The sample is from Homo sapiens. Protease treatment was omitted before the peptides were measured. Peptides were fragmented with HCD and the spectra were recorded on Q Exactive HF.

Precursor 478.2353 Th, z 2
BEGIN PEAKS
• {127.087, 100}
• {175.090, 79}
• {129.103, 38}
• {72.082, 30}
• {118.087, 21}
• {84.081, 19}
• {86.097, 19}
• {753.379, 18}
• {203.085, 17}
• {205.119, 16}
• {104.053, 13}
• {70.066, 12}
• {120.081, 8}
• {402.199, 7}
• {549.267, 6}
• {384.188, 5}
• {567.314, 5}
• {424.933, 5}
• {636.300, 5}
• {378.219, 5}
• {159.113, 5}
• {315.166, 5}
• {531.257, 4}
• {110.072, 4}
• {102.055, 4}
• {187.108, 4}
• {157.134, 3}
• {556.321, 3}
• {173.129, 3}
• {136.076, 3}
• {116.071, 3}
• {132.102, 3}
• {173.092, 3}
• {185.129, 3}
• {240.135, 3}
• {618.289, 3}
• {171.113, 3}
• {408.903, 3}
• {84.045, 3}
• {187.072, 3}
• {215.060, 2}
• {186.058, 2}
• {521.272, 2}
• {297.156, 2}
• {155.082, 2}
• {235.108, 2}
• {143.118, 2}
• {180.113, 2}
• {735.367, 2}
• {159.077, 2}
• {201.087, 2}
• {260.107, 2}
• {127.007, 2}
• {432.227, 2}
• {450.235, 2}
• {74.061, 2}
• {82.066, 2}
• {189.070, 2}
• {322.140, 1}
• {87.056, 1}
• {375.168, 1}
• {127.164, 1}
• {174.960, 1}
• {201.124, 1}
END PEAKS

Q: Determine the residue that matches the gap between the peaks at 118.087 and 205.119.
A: Gap 87.032: serine (S), residue mass 87.032.

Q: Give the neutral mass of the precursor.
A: 954.456 Da, found by subtracting 1.00728 from the m/z and multiplying the difference by 2.

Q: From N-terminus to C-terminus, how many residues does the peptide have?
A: Number of residues: 9.

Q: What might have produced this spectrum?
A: AMGEKSFSV - 0.99

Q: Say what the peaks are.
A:
175.09: a2+
72.08: imm V
118.09: y1+
84.08: imm K-NH3
753.38: y7+
203.09: b2+
205.12: y2+
104.05: imm M
120.08: imm F
402.20: GEKS internal
567.31: y5+
315.17: GEK internal
102.06: imm E
187.11: y2-H2O+
84.05: imm E-H2O
297.16: GEK-H2O internal
735.37: y7-H2O+
260.11: b3+
450.24: KSFS internal
322.14: SFS internal

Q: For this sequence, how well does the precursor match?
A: The calculated value is m/z 478.2313, and the resulting error is +8.3 ppm.

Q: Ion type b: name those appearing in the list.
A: b2 and b3.